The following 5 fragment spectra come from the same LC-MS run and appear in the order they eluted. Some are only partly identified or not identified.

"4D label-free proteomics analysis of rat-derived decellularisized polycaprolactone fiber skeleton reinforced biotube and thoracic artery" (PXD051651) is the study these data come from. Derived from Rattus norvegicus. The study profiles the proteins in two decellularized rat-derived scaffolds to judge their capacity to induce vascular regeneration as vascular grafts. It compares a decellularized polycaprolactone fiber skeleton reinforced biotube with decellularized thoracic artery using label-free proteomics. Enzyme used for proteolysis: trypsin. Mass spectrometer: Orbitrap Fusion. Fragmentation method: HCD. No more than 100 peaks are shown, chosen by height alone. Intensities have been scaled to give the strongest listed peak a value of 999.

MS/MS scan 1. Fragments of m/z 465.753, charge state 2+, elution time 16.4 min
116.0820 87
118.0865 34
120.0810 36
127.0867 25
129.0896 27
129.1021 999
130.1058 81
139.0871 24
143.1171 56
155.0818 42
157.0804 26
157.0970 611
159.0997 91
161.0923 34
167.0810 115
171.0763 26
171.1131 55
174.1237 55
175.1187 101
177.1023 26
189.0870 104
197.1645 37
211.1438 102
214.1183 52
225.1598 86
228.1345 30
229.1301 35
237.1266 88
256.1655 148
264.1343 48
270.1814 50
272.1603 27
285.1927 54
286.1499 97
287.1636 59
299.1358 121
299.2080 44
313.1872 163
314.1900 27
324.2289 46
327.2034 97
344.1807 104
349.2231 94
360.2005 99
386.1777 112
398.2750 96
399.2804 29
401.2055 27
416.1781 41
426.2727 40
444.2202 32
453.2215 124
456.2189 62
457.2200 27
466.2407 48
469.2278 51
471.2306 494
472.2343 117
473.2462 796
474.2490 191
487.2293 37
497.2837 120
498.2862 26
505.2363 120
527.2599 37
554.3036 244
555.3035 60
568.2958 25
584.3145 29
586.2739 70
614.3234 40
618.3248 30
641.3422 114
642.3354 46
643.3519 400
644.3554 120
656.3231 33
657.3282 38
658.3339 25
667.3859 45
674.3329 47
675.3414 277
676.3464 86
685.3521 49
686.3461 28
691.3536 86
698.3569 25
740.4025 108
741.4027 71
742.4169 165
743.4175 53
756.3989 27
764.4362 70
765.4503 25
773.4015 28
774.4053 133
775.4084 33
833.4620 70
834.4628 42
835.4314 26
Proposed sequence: no peptide assigned

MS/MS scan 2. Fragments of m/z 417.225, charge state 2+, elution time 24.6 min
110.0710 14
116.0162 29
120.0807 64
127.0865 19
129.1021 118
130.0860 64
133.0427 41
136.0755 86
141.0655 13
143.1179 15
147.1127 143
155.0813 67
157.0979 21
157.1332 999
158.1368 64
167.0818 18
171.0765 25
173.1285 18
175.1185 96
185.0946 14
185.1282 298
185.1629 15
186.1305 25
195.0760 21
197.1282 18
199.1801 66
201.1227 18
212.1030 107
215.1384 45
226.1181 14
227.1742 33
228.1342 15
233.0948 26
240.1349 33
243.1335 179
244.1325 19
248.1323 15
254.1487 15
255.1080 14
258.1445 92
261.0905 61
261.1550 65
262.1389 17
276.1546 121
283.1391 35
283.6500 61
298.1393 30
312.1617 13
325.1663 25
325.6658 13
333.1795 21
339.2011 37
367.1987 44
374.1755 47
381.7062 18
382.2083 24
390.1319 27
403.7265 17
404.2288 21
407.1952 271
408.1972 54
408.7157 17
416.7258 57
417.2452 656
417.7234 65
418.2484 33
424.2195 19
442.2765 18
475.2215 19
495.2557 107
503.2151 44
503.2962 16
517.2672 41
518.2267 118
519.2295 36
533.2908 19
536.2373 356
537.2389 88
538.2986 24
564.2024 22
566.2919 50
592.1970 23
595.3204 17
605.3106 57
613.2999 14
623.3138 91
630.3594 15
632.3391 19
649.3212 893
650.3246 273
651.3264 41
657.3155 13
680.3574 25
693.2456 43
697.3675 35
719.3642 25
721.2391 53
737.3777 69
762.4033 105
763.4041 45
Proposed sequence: ALIEMEK
Estimated confidence: fairly confident
Share of listed intensity explained: 63%
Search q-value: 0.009
Peak annotations: [(129.1021, "y1-H2O+"), (130.0860, "y1-NH3+"), (147.1127, "y1+"), (157.1332, "a2+"), (158.1368, "a2+ isotope"), (185.1282, "b2+"), (186.1305, "b2+ isotope"), (199.1801, "int LI-CO"), (215.1384, "int IE-CO"), (227.1742, "int LI"), (233.0948, "int EM-CO"), (243.1335, "int IE"), (258.1445, "y2-H2O+"), (261.0905, "int EM"), (276.1546, "y2+"), (325.1663, "y5++"), (325.6658, "y5++ isotope"), (374.1755, "int IEM"), (381.7062, "y6++"), (390.1319, "int EME"), (407.1952, "y3+"), (408.1972, "y3+ isotope"), (408.7157, "precursor-NH3++"), (503.2151, "int IEME"), (518.2267, "y4-H2O+"), (519.2295, "y4-H2O+ isotope"), (536.2373, "y4+"), (537.2389, "y4+ isotope"), (649.3212, "y5+"), (650.3246, "y5+ isotope"), (651.3264, "y5+ 2nd isotope"), (762.4033, "y6+"), (763.4041, "y6+ isotope")]

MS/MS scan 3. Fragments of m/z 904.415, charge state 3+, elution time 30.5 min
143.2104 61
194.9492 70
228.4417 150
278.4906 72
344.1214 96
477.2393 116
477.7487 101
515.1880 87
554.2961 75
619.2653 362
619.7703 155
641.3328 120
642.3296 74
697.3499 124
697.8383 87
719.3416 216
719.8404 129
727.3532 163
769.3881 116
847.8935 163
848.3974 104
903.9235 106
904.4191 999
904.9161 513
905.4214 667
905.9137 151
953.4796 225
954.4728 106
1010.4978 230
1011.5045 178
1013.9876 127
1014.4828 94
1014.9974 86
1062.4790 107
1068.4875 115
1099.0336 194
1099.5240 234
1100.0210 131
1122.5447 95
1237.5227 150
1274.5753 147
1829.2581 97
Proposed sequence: unidentified

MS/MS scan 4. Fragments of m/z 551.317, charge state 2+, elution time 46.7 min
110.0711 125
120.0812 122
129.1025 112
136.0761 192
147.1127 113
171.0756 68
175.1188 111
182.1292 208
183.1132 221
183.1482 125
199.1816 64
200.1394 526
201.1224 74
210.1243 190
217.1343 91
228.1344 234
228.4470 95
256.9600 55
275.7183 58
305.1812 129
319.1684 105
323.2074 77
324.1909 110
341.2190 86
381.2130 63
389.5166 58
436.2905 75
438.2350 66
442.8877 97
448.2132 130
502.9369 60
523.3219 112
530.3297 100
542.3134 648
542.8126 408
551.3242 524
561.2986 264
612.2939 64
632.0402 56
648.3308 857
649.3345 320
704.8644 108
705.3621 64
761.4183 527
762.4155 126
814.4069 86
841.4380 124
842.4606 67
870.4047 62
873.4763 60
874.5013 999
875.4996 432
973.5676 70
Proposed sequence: QVLLSLEGSR
Estimated confidence: confident
Share of listed intensity explained: 68%
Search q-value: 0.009
Peak annotations: [(175.1188, "y1+"), (183.1132, "int LS-H2O"), (200.1394, "a2+"), (201.1224, "int LS"), (210.1243, "b2-H2O+"), (228.1344, "b2+"), (319.1684, "y3+"), (323.2074, "b3-H2O+"), (324.1909, "b3-NH3+"), (341.2190, "b3+"), (381.2130, "y7++"), (436.2905, "b4-H2O+"), (448.2132, "y4+"), (523.3219, "b5-H2O+"), (542.3134, "precursor-H2O++"), (542.8126, "precursor-H2O++ isotope"), (561.2986, "y5+"), (648.3308, "y6+"), (649.3345, "y6+ isotope"), (761.4183, "y7+"), (762.4155, "y7+ isotope"), (874.5013, "y8+"), (875.4996, "y8+ isotope"), (973.5676, "y9+")]

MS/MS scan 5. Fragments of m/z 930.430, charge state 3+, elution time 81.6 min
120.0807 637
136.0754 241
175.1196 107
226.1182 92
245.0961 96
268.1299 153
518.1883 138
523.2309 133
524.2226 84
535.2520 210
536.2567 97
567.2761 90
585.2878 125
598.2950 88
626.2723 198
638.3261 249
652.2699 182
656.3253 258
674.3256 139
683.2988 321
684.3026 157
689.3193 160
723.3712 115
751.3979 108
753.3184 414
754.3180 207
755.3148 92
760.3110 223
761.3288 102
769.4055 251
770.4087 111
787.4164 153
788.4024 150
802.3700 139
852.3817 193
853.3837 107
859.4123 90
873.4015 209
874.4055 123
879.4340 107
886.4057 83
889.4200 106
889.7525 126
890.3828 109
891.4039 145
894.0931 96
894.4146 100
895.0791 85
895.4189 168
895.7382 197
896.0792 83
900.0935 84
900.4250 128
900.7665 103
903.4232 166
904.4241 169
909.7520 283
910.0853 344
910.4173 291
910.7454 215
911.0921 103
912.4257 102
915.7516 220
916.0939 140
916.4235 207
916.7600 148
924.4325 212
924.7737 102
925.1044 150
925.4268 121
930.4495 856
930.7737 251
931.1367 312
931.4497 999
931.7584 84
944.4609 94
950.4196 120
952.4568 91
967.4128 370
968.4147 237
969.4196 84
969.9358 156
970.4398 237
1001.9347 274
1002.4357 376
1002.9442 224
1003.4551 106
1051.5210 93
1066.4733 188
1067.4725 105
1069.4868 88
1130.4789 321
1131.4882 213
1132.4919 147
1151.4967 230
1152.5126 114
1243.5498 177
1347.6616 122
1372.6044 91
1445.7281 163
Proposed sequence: GTETTLALPM[+15.9949]ASDLELYDVTENSM[+15.9949]R
Estimated confidence: confident
Share of listed intensity explained: 36%
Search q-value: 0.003
Peak annotations: [(136.0754, "immonium Y"), (175.1196, "y1+"), (518.1883, "int PM[+15.9949]ASD"), (523.2309, "y4+"), (585.2878, "b6-H2O+"), (652.2699, "y5+"), (656.3253, "b7-H2O+"), (674.3256, "b7+"), (689.3193, "y6-CH4SO+"), (753.3184, "y6+"), (754.3180, "y6+ isotope"), (755.3148, "y6+ 2nd isotope"), (769.4055, "b8-H2O+"), (770.4087, "b8-H2O+ isotope"), (787.4164, "b8+"), (852.3817, "y7+"), (853.3837, "y7+ isotope"), (924.4325, "precursor-H2O+++"), (924.7737, "precursor-H2O+++ isotope"), (925.1044, "precursor-H2O+++ 2nd isotope"), (967.4128, "y8+"), (968.4147, "y8+ isotope"), (969.4196, "y8+ 2nd isotope"), (969.9358, "y17-CH4SO++"), (970.4398, "y17-CH4SO++ isotope"), (1001.9347, "y17++"), (1002.4357, "y17++ isotope"), (1002.9442, "y17++ 2nd isotope"), (1066.4733, "y9-CH4SO+"), (1067.4725, "y9-CH4SO+ isotope"), (1130.4789, "y9+"), (1131.4882, "y9+ isotope"), (1132.4919, "y9+ 2nd isotope"), (1243.5498, "y10+"), (1372.6044, "y11+")]